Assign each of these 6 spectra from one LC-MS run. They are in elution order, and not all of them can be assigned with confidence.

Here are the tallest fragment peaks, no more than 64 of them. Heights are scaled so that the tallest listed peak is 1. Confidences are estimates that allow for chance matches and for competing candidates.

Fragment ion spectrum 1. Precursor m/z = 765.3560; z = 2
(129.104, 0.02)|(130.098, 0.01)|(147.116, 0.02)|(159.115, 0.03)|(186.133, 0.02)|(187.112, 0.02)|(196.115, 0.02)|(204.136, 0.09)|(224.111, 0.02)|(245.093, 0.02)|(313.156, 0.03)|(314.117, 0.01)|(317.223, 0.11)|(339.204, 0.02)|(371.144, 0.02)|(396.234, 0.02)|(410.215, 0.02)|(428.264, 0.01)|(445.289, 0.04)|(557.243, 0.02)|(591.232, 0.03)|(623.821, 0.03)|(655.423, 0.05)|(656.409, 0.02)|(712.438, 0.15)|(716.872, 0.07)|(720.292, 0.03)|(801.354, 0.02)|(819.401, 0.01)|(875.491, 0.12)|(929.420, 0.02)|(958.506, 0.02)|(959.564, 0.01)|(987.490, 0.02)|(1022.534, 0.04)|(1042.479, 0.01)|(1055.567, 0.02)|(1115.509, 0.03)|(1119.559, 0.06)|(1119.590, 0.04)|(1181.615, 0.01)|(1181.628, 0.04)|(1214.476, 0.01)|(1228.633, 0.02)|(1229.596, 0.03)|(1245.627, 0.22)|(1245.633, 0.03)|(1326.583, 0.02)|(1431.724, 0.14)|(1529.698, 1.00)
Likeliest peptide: SVGS(+79.97)PM(+15.99)YGPLQIGK
Confidence: fairly confident, 95%
Modified residues: phosphorylation on S4 and oxidation on M6
Precursor mass error: -1.5 ppm
Backbone bonds with an ion: 7 of 13
What each peak is:
(129.104, 0.02) "y1-H2O"|(130.098, 0.01) "?"|(147.116, 0.02) "?"|(159.115, 0.03) "a2"|(186.133, 0.02) "?"|(187.112, 0.02) "?"|(196.115, 0.02) "?"|(204.136, 0.09) "y2"|(224.111, 0.02) "?"|(245.093, 0.02) "?"|(313.156, 0.03) "b4-H3PO4"|(314.117, 0.01) "?"|(317.223, 0.11) "y3"|(339.204, 0.02) "internal PLQ"|(371.144, 0.02) "?"|(396.234, 0.02) "?"|(410.215, 0.02) "?"|(428.264, 0.01) "?"|(445.289, 0.04) "?"|(557.243, 0.02) "b6-H3PO4"|(591.232, 0.03) "?"|(623.821, 0.03) "?"|(655.423, 0.05) "y6"|(656.409, 0.02) "?"|(712.438, 0.15) "y7"|(716.872, 0.07) "?"|(720.292, 0.03) "b7-H3PO4"|(801.354, 0.02) "?"|(819.401, 0.01) "?"|(875.491, 0.12) "y8"|(929.420, 0.02) "?"|(958.506, 0.02) "?"|(959.564, 0.01) "?"|(987.490, 0.02) "?"|(1022.534, 0.04) "y9"|(1042.479, 0.01) "?"|(1055.567, 0.02) "?"|(1115.509, 0.03) "b11-H3PO4"|(1119.559, 0.06) "?"|(1119.590, 0.04) "y10"|(1181.615, 0.01) "?"|(1181.628, 0.04) "?"|(1214.476, 0.01) "?"|(1228.633, 0.02) "?"|(1229.596, 0.03) "?"|(1245.627, 0.22) "y12-H3PO4"|(1245.633, 0.03) "?"|(1326.583, 0.02) "b12"|(1431.724, 0.14) "?"|(1529.698, 1.00) "?"

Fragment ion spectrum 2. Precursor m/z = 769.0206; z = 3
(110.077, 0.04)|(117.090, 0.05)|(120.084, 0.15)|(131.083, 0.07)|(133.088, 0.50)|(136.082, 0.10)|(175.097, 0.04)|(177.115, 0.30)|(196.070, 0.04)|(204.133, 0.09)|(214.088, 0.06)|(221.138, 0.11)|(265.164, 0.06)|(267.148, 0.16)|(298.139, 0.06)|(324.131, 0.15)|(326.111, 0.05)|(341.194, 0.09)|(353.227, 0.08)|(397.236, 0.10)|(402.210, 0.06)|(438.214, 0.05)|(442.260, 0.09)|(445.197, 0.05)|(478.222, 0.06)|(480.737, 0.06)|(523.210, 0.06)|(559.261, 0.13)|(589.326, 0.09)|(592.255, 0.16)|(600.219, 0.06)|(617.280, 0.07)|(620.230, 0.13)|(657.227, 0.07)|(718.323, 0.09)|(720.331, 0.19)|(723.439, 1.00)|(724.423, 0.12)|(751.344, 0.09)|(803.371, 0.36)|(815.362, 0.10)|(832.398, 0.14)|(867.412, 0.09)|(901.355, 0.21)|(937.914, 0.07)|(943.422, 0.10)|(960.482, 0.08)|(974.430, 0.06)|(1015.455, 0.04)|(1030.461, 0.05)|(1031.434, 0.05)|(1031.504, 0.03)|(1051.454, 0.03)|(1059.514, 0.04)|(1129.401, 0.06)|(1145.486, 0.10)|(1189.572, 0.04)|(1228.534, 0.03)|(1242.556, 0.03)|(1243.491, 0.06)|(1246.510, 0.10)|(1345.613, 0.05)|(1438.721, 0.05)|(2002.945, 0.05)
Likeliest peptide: GSSAQADHIYSEVQNEFTHGK
Confidence: fairly confident, 90%
Modified residues: none
Precursor mass error: -0.3 ppm
Backbone bonds with an ion: 8 of 20
What each peak is:
(110.077, 0.04) "?"|(117.090, 0.05) "?"|(120.084, 0.15) "immonium F"|(131.083, 0.07) "?"|(133.088, 0.50) "?"|(136.082, 0.10) "?"|(175.097, 0.04) "?"|(177.115, 0.30) "?"|(196.070, 0.04) "?"|(204.133, 0.09) "y2"|(214.088, 0.06) "?"|(221.138, 0.11) "?"|(265.164, 0.06) "?"|(267.148, 0.16) "?"|(298.139, 0.06) "?"|(324.131, 0.15) "?"|(326.111, 0.05) "?"|(341.194, 0.09) "y3"|(353.227, 0.08) "?"|(397.236, 0.10) "?"|(402.210, 0.06) "?"|(438.214, 0.05) "?"|(442.260, 0.09) "?"|(445.197, 0.05) "?"|(478.222, 0.06) "?"|(480.737, 0.06) "y8 2+"|(523.210, 0.06) "?"|(559.261, 0.13) "?"|(589.326, 0.09) "?"|(592.255, 0.16) "?"|(600.219, 0.06) "b7-NH3"|(617.280, 0.07) "?"|(620.230, 0.13) "?"|(657.227, 0.07) "?"|(718.323, 0.09) "?"|(720.331, 0.19) "?"|(723.439, 1.00) "?"|(724.423, 0.12) "?"|(751.344, 0.09) "?"|(803.371, 0.36) "?"|(815.362, 0.10) "y7-NH3"|(832.398, 0.14) "y7"|(867.412, 0.09) "b9"|(901.355, 0.21) "?"|(937.914, 0.07) "?"|(943.422, 0.10) "y8-NH3"|(960.482, 0.08) "?"|(974.430, 0.06) "b18-NH3 2+"|(1015.455, 0.04) "?"|(1030.461, 0.05) "b10"|(1031.434, 0.05) "?"|(1031.504, 0.03) "?"|(1051.454, 0.03) "b19 2+"|(1059.514, 0.04) "y9"|(1129.401, 0.06) "?"|(1145.486, 0.10) "?"|(1189.572, 0.04) "?"|(1228.534, 0.03) "b12-H2O"|(1242.556, 0.03) "?"|(1243.491, 0.06) "?"|(1246.510, 0.10) "b12"|(1345.613, 0.05) "b13"|(1438.721, 0.05) "?"|(2002.945, 0.05) "y17"

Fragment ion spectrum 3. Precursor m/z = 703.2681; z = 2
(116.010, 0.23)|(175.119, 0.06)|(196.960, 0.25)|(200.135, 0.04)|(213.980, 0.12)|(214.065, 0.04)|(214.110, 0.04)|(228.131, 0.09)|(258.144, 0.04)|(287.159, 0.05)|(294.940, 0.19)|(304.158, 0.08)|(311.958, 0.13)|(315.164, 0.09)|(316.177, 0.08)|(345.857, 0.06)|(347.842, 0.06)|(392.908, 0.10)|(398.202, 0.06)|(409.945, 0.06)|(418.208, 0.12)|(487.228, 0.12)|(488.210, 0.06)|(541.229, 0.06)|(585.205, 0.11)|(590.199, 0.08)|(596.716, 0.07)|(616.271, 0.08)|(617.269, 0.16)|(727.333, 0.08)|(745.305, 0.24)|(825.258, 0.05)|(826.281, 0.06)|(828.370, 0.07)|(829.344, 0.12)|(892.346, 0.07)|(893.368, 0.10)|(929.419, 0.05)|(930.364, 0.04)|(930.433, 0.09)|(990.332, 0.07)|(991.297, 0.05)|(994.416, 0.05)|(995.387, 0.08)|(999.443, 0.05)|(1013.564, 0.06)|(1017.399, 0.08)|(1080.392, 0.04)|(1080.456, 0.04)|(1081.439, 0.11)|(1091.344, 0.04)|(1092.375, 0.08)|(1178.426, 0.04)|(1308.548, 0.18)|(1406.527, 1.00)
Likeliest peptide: GGLSTM(+15.99)EES(+79.97)GGER
Confidence: confident, 99%
Modified residues: oxidation on M6 and phosphorylation on S9
Precursor mass error: -0.8 ppm
Backbone bonds with an ion: 7 of 12
What each peak is:
(116.010, 0.23) "?"|(175.119, 0.06) "y1"|(196.960, 0.25) "?"|(200.135, 0.04) "?"|(213.980, 0.12) "?"|(214.065, 0.04) "?"|(214.110, 0.04) "?"|(228.131, 0.09) "b3"|(258.144, 0.04) "internal GLS"|(287.159, 0.05) "?"|(294.940, 0.19) "?"|(304.158, 0.08) "y2"|(311.958, 0.13) "?"|(315.164, 0.09) "b4"|(316.177, 0.08) "?"|(345.857, 0.06) "?"|(347.842, 0.06) "?"|(392.908, 0.10) "?"|(398.202, 0.06) "b5-H2O"|(409.945, 0.06) "?"|(418.208, 0.12) "y4"|(487.228, 0.12) "y5-H3PO4"|(488.210, 0.06) "?"|(541.229, 0.06) "?"|(585.205, 0.11) "y5"|(590.199, 0.08) "?"|(596.716, 0.07) "?"|(616.271, 0.08) "y6-H3PO4"|(617.269, 0.16) "?"|(727.333, 0.08) "?"|(745.305, 0.24) "y7-H3PO4"|(825.258, 0.05) "?"|(826.281, 0.06) "?"|(828.370, 0.07) "?"|(829.344, 0.12) "?"|(892.346, 0.07) "y8-H3PO4"|(893.368, 0.10) "?"|(929.419, 0.05) "?"|(930.364, 0.04) "?"|(930.433, 0.09) "?"|(990.332, 0.07) "y8"|(991.297, 0.05) "?"|(994.416, 0.05) "?"|(995.387, 0.08) "?"|(999.443, 0.05) "?"|(1013.564, 0.06) "?"|(1017.399, 0.08) "?"|(1080.392, 0.04) "?"|(1080.456, 0.04) "?"|(1081.439, 0.11) "?"|(1091.344, 0.04) "?"|(1092.375, 0.08) "?"|(1178.426, 0.04) "y10"|(1308.548, 0.18) "?"|(1406.527, 1.00) "?"

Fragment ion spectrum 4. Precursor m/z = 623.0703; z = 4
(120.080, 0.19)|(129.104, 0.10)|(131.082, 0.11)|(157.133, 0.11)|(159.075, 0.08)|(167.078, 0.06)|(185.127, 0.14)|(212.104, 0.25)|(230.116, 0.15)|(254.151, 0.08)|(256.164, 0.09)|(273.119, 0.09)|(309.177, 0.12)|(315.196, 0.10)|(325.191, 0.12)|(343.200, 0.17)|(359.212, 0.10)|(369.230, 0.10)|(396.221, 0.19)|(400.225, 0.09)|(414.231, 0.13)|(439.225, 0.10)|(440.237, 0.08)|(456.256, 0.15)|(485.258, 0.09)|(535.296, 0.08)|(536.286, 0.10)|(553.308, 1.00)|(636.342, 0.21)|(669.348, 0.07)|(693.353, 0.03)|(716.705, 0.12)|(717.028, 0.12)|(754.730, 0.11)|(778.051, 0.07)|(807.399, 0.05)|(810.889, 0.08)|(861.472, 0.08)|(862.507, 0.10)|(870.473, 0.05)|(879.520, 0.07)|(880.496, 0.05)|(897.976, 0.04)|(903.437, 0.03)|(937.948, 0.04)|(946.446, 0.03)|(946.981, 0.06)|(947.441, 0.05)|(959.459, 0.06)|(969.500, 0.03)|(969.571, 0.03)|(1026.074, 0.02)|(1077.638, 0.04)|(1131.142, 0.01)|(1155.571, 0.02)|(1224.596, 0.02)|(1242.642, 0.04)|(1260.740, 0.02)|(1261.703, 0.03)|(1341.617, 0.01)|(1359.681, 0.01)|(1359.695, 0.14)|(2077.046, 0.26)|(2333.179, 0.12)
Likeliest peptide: ASALAALSNAFNPSSKPKT(+79.97)PPPSR
Confidence: fairly confident, 85%
Modified residues: phosphorylation on T19
Precursor mass error: +1.8 ppm
Backbone bonds with an ion: 9 of 23
What each peak is:
(120.080, 0.19) "immonium F"|(129.104, 0.10) "?"|(131.082, 0.11) "a2"|(157.133, 0.11) "internal AL-CO"|(159.075, 0.08) "b2"|(167.078, 0.06) "?"|(185.127, 0.14) "internal AL"|(212.104, 0.25) "b3-H2O"|(230.116, 0.15) "b3"|(254.151, 0.08) "?"|(256.164, 0.09) "internal ALA"|(273.119, 0.09) "internal SNA"|(309.177, 0.12) "?"|(315.196, 0.10) "?"|(325.191, 0.12) "b4-H2O"|(343.200, 0.17) "b4"|(359.212, 0.10) "?"|(369.230, 0.10) "?"|(396.221, 0.19) "b5-H2O"|(400.225, 0.09) "?"|(414.231, 0.13) "b5"|(439.225, 0.10) "y4-NH3"|(440.237, 0.08) "?"|(456.256, 0.15) "y4"|(485.258, 0.09) "?"|(535.296, 0.08) "y5-H2O"|(536.286, 0.10) "y5-NH3"|(553.308, 1.00) "y5"|(636.342, 0.21) "y6-H3PO4"|(669.348, 0.07) "?"|(693.353, 0.03) "?"|(716.705, 0.12) "?"|(717.028, 0.12) "?"|(754.730, 0.11) "?"|(778.051, 0.07) "?"|(807.399, 0.05) "?"|(810.889, 0.08) "?"|(861.472, 0.08) "?"|(862.507, 0.10) "?"|(870.473, 0.05) "b10"|(879.520, 0.07) "?"|(880.496, 0.05) "?"|(897.976, 0.04) "?"|(903.437, 0.03) "?"|(937.948, 0.04) "y17-NH3 2+"|(946.446, 0.03) "y17 2+"|(946.981, 0.06) "?"|(947.441, 0.05) "?"|(959.459, 0.06) "y8"|(969.500, 0.03) "?"|(969.571, 0.03) "?"|(1026.074, 0.02) "?"|(1077.638, 0.04) "?"|(1131.142, 0.01) "?"|(1155.571, 0.02) "?"|(1224.596, 0.02) "?"|(1242.642, 0.04) "?"|(1260.740, 0.02) "?"|(1261.703, 0.03) "?"|(1341.617, 0.01) "?"|(1359.681, 0.01) "?"|(1359.695, 0.14) "?"|(2077.046, 0.26) "?"|(2333.179, 0.12) "?"

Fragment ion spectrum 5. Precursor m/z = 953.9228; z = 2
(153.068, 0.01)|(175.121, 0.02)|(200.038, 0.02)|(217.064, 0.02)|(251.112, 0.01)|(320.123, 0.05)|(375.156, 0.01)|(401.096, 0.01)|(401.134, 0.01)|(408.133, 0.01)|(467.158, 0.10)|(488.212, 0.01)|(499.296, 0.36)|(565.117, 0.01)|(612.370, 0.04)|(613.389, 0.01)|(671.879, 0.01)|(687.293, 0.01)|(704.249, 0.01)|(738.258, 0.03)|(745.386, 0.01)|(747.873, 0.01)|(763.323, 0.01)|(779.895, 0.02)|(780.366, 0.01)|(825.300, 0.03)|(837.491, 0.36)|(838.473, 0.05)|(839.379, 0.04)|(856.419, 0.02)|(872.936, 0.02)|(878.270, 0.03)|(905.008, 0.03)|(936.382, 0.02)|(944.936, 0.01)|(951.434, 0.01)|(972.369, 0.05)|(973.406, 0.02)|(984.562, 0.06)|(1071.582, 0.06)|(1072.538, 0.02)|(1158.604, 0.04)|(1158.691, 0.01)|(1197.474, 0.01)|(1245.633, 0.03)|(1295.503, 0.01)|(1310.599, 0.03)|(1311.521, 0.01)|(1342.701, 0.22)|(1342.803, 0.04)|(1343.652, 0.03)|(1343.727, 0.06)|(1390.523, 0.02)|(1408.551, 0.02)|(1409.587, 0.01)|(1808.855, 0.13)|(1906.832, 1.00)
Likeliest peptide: SYS(+79.97)M(+15.99)PSSSFPQLPNIR
Confidence: tentative, 50%
Not ruled out: S(+79.97)YSM(+15.99)PSSSFPQLPNIR, tentative, 50%
What each peak is, taking the likeliest candidate:
(153.068, 0.01) "?"|(175.121, 0.02) "y1"|(200.038, 0.02) "?"|(217.064, 0.02) "?"|(251.112, 0.01) "?"|(320.123, 0.05) "b3-H3PO4"|(375.156, 0.01) "?"|(401.096, 0.01) "?"|(401.134, 0.01) "?"|(408.133, 0.01) "?"|(467.158, 0.10) "b4-H3PO4"|(488.212, 0.01) "?"|(499.296, 0.36) "y4"|(565.117, 0.01) "?"|(612.370, 0.04) "?"|(613.389, 0.01) "?"|(671.879, 0.01) "?"|(687.293, 0.01) "?"|(704.249, 0.01) "?"|(738.258, 0.03) "?"|(745.386, 0.01) "y13 2+"|(747.873, 0.01) "?"|(763.323, 0.01) "?"|(779.895, 0.02) "y14-H3PO4 2+"|(780.366, 0.01) "?"|(825.300, 0.03) "b8-H3PO4"|(837.491, 0.36) "y7"|(838.473, 0.05) "?"|(839.379, 0.04) "?"|(856.419, 0.02) "?"|(872.936, 0.02) "?"|(878.270, 0.03) "?"|(905.008, 0.03) "?"|(936.382, 0.02) "?"|(944.936, 0.01) "precursor-H2O 2+"|(951.434, 0.01) "?"|(972.369, 0.05) "b9-H3PO4"|(973.406, 0.02) "?"|(984.562, 0.06) "y8"|(1071.582, 0.06) "y9"|(1072.538, 0.02) "?"|(1158.604, 0.04) "y10"|(1158.691, 0.01) "?"|(1197.474, 0.01) "b11-H3PO4"|(1245.633, 0.03) "?"|(1295.503, 0.01) "?"|(1310.599, 0.03) "?"|(1311.521, 0.01) "?"|(1342.701, 0.22) "y12"|(1342.803, 0.04) "?"|(1343.652, 0.03) "?"|(1343.727, 0.06) "?"|(1390.523, 0.02) "b12-H2O"|(1408.551, 0.02) "b12"|(1409.587, 0.01) "?"|(1808.855, 0.13) "?"|(1906.832, 1.00) "precursor"

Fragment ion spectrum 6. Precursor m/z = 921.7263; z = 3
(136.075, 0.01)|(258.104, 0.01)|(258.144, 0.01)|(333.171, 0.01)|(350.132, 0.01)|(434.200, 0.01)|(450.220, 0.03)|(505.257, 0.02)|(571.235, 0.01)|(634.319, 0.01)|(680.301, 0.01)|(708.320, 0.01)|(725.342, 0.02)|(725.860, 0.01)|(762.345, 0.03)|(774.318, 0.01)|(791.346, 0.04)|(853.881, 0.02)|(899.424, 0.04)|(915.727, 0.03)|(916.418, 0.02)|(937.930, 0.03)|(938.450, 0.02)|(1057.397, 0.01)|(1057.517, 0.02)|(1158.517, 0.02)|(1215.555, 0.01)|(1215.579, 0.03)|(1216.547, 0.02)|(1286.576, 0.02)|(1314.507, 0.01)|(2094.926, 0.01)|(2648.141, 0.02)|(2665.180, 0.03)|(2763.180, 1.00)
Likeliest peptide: DAAGQQHT(+79.97)PAAGEYAGTGTHGAEATGEK
Confidence: fairly confident, 90%
Modified residues: phosphorylation on T8
Precursor mass error: +0.0 ppm
Backbone bonds with an ion: 12 of 27
What each peak is:
(136.075, 0.01) "immonium Y"|(258.104, 0.01) "b3"|(258.144, 0.01) "y2-H2O"|(333.171, 0.01) "y3"|(350.132, 0.01) "internal GEY"|(434.200, 0.01) "?"|(450.220, 0.03) "y9 2+"|(505.257, 0.02) "y5"|(571.235, 0.01) "?"|(634.319, 0.01) "?"|(680.301, 0.01) "?"|(708.320, 0.01) "b7"|(725.342, 0.02) "y15 2+"|(725.860, 0.01) "?"|(762.345, 0.03) "?"|(774.318, 0.01) "?"|(791.346, 0.04) "b8-H3PO4"|(853.881, 0.02) "y18 2+"|(899.424, 0.04) "y9"|(915.727, 0.03) "precursor-H2O 3+"|(916.418, 0.02) "?"|(937.930, 0.03) "y20 2+"|(938.450, 0.02) "?"|(1057.397, 0.01) "b10"|(1057.517, 0.02) "?"|(1158.517, 0.02) "y12"|(1215.555, 0.01) "y13"|(1215.579, 0.03) "?"|(1216.547, 0.02) "b13-H3PO4"|(1286.576, 0.02) "y14"|(1314.507, 0.01) "b13"|(2094.926, 0.01) "y22-H3PO4"|(2648.141, 0.02) "y27"|(2665.180, 0.03) "?"|(2763.180, 1.00) "?"

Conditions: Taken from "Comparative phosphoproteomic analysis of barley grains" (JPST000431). The sample: organism: Hordeum vulgare; material: seed embryo; extract: phosphopeptide enrichment (HAMMOC). Proteins were proteolysed with trypsin. The spectra were recorded on TripleTOF 5600.